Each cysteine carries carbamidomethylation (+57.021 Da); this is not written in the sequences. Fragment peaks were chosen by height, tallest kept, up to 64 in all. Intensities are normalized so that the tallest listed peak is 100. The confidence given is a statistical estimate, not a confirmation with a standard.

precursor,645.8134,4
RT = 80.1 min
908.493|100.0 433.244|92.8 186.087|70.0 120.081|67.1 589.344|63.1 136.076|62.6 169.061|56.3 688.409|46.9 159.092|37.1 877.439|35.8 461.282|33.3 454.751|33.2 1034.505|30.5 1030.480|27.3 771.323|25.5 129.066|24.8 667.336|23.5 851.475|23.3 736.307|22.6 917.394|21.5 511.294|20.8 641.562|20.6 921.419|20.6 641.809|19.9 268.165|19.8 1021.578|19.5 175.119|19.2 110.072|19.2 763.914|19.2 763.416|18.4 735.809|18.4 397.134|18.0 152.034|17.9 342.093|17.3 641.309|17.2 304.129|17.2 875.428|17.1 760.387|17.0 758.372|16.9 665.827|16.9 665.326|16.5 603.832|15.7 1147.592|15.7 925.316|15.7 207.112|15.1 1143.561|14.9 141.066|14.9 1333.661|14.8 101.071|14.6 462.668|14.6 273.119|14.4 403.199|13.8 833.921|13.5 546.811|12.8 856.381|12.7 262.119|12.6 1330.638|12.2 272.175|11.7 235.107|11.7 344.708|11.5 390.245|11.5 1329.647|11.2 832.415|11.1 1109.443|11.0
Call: QDDMWEHIATFNALGYVQASKR, secure, 99%
Chemical formula: C114H170N32O35S
Calculated monoisotopic mass: 2579.2227 Da
Protein's organism: Homo sapiens
Matched peaks: 101.071: a1, 110.072: Imm-H, 120.081: Imm-F, 136.076: Imm-Y, 159.092: Imm-W, 175.119: y1, 186.087: internal-NA, 262.119: internal-FN, 342.093: b3-NH3, 344.708: y6(2+), 390.245: y3, 433.244: internal-IATF, 454.751: y8(2+), 461.282: y4, 462.668: b7-H2O(2+), 511.294: y9(2+), 546.811: y10(2+), 589.344: y5, 603.832: y11(2+), 641.309: parent-H2O(4+), 641.562: parent-NH3(4+), 641.809: parent-NH3(4+) iso1, 688.409: y6, 735.809: b12-H2O(2+), 736.307: b12-NH3(2+), 763.416: y14(2+), 763.914: y14(2+) iso1, 771.323: b13-H2O(2+), 851.475: y7, 856.381: b15-H2O(2+), 908.493: y8, 925.316: b7-NH3, 1021.578: y9, 1109.443: b9-NH3

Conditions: The sample derives from Homo sapiens. The sample: extract: whole proteome; method: triplex SILAC (light/medium/heavy), basic reversed-phase fractionation, Q Exactive; silac mix: light DMSO, medium lenalidomide 1 uM, heavy lenalidomide 10 uM; fraction: 01. The digestion used trypsin. Fragmentation was done with HCD.